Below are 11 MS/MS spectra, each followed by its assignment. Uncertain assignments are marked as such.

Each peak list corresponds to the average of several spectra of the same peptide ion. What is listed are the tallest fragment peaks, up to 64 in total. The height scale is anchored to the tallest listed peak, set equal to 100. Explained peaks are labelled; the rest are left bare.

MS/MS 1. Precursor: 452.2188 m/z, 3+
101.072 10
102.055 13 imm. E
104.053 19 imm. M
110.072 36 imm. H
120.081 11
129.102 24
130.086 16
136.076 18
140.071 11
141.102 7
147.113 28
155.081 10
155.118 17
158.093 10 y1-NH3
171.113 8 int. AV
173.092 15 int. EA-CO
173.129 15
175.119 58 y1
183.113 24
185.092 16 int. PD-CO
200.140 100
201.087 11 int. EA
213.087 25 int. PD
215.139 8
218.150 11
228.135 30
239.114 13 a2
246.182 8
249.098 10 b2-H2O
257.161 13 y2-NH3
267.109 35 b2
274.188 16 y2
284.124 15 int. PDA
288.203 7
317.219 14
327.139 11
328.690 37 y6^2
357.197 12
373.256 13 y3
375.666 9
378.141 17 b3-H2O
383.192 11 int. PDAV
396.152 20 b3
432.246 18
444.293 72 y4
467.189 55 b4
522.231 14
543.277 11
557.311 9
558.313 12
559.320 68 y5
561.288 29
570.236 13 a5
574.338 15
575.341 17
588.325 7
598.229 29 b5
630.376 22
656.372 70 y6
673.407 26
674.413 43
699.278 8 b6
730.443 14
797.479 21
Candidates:
  HEEAMTPDAVVR - firm, 99%

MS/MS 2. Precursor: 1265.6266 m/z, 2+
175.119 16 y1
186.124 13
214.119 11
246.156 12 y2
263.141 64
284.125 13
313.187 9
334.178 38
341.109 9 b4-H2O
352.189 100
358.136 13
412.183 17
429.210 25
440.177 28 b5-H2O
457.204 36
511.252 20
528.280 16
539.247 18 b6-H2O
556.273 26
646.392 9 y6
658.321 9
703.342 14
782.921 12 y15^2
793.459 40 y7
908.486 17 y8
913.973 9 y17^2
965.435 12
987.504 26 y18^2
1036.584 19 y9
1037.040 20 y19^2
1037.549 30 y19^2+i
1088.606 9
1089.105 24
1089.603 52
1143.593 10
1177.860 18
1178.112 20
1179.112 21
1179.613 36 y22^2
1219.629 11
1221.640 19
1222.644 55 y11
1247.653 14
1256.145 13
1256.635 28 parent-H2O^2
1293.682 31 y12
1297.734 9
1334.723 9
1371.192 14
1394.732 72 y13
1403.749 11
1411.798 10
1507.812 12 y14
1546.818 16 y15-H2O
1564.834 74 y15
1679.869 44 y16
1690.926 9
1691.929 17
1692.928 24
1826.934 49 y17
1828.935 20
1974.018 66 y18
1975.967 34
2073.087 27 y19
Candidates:
  GN[Deamidated]AN[Deamidated]VVFFDGITAGEKDFSTLVAR - firm, 99%

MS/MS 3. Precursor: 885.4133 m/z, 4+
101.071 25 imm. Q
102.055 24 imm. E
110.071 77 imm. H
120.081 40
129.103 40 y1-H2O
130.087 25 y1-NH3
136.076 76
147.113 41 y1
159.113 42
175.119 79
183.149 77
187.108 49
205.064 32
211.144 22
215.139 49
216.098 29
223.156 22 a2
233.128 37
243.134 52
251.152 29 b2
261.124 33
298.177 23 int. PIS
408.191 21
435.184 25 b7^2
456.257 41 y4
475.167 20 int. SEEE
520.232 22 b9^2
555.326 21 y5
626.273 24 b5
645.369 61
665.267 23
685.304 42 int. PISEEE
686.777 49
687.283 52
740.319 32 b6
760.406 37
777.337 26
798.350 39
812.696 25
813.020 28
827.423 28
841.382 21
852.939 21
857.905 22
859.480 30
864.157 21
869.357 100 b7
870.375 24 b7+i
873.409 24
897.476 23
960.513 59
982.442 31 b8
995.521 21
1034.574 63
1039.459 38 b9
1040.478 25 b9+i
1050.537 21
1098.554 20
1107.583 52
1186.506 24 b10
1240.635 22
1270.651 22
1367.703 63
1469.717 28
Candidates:
  HISC[Carbamidomethyl]QNEIGM[Oxidation]VPISEEEVTQEDVEN[Deamidated]VVHTAK - good, 85%
  none of these - speculative, 15%

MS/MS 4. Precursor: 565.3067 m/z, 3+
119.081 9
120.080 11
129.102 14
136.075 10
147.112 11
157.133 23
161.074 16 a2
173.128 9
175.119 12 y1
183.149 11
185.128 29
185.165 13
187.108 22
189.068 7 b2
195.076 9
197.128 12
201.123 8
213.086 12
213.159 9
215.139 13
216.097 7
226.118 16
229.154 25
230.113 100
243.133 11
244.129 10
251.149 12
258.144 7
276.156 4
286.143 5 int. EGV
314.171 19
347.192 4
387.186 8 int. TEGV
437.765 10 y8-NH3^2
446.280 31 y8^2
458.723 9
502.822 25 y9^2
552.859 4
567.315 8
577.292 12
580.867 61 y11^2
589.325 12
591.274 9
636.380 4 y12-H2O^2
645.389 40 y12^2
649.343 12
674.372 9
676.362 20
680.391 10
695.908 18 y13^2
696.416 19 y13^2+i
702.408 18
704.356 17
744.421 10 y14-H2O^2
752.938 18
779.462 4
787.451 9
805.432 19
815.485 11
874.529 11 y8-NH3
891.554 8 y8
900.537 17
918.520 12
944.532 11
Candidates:
  GMN[Deamidated]TEGVLPGPLRVPR - good, 90%

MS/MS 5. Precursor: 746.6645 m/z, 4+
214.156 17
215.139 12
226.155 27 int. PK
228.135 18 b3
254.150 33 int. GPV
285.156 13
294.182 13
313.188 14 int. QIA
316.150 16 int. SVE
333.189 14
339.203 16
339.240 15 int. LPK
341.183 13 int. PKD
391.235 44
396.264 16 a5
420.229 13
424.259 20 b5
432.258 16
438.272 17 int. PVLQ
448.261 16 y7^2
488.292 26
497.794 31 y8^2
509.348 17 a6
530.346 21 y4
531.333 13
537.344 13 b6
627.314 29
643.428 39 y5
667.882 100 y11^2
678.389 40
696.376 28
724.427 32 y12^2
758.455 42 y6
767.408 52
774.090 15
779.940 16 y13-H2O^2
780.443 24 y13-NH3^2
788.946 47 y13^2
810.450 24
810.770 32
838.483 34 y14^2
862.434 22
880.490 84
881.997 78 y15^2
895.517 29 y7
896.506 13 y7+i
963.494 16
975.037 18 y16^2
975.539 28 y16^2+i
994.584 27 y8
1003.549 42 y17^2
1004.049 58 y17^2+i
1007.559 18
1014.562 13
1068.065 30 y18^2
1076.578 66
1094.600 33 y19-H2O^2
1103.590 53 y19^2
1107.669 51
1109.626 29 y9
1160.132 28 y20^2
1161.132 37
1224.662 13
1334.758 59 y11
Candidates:
  GLGPVLQIAEGWSVELPKDVHDILNKR - firm, 99%

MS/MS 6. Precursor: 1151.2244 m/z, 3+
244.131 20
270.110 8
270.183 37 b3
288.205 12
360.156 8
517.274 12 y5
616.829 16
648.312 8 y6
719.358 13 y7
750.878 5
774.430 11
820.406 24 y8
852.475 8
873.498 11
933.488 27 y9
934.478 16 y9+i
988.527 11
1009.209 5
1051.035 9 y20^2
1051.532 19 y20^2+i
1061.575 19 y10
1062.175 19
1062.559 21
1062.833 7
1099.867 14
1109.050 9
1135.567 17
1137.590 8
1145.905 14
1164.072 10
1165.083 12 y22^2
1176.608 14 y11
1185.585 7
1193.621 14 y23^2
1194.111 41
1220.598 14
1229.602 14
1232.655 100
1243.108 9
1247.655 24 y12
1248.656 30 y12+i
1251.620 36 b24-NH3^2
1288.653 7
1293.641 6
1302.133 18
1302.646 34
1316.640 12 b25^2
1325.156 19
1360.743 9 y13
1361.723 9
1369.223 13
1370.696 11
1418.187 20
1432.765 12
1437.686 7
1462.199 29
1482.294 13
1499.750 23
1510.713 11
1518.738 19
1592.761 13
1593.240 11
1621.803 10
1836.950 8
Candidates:
  GVLFNSGEFN[Deamidated]GLDHEAAFNAIADKLTAMGVGER - tentative, 55%
  GVLFNSGEFNGLDHEAAFN[Deamidated]AIADKLTAMGVGER - speculative, 25%
  GVLFN[Deamidated]SGEFNGLDHEAAFNAIADKLTAMGVGER - speculative, 10%
Localization is not certain.

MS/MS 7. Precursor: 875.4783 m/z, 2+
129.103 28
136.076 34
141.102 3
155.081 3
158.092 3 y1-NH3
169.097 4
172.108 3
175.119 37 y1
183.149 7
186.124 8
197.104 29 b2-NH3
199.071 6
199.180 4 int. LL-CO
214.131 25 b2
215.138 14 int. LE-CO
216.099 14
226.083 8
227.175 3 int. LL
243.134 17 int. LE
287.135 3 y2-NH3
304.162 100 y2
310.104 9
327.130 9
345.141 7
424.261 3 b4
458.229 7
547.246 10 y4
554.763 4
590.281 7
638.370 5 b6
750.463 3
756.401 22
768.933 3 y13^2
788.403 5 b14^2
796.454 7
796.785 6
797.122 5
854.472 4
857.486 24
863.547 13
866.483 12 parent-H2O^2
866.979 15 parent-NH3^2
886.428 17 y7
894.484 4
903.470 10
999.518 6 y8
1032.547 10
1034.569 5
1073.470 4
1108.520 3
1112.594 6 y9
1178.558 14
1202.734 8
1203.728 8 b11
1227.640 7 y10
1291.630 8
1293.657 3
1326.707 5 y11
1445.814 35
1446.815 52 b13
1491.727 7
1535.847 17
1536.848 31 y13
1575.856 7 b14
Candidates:
  GRPIVN[Deamidated]LLPLEQDER - firm, 99%

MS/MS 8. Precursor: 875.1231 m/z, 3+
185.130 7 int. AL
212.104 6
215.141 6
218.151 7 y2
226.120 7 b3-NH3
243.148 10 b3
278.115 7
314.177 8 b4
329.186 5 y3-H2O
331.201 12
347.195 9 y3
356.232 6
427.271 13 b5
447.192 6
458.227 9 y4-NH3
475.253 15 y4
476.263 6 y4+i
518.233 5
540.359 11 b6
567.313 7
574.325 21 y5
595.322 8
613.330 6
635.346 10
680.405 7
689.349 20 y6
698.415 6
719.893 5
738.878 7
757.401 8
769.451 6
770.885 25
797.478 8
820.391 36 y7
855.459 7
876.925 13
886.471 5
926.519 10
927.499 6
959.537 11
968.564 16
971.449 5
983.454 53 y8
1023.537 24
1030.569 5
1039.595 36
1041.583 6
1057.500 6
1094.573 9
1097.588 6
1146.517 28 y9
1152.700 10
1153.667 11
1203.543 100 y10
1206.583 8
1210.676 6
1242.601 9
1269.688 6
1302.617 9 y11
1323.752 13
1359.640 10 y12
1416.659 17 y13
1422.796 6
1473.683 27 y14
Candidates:
  GKGALIGVAAGAALGGGVGYYMDVQEAK - firm, 99%

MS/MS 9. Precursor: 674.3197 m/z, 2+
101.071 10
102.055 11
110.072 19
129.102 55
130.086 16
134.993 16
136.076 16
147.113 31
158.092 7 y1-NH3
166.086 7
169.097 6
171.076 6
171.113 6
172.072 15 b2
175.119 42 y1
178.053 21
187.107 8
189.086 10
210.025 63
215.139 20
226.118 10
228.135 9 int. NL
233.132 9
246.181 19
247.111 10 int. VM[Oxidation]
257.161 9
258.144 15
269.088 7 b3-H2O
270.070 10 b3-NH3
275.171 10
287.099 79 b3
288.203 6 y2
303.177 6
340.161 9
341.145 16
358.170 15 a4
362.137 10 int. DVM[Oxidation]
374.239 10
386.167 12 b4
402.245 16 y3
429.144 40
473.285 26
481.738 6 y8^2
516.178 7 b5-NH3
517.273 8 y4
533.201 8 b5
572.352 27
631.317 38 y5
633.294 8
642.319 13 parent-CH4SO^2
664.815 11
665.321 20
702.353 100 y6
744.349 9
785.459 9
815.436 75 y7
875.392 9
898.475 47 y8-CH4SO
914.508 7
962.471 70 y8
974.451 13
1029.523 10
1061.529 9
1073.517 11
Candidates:
  GNDVM[Oxidation]IANDNLR - firm, 99%

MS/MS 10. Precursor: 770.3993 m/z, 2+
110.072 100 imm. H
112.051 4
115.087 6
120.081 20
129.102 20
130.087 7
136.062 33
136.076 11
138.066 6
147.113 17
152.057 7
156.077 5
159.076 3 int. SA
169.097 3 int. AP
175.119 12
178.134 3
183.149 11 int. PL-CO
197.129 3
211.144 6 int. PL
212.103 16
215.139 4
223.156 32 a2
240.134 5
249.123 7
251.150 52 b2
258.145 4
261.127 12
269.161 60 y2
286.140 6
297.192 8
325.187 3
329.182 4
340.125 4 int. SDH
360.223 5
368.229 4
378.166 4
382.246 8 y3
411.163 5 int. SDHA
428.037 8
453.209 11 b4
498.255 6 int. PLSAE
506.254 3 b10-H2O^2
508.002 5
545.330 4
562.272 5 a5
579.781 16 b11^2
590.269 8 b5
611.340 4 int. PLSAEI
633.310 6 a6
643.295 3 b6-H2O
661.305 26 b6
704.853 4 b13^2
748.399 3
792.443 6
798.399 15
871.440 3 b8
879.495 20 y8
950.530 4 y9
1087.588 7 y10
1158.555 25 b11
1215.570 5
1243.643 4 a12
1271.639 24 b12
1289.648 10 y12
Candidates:
  HLSDHAPLSAEIHL - firm, 99%

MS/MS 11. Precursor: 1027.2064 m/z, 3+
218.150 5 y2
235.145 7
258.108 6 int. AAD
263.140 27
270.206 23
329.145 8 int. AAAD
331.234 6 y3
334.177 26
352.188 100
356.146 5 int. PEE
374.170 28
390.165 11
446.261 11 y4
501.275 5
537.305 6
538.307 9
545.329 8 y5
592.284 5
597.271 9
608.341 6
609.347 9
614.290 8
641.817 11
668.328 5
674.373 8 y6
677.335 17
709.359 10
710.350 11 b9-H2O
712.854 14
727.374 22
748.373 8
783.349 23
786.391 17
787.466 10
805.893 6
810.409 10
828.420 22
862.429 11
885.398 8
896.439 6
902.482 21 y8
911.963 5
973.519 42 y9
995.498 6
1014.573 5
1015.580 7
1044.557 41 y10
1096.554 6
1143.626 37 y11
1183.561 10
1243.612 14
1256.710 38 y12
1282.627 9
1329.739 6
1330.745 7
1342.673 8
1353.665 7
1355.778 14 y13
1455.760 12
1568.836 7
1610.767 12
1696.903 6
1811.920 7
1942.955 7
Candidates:
  GSVGAGN[Deamidated]AITPEEVAAADLVIVAADIEVDLAK - good, 90%

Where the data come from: The biological source of the sample is Escherichia coli. Fragment ions were generated by HCD.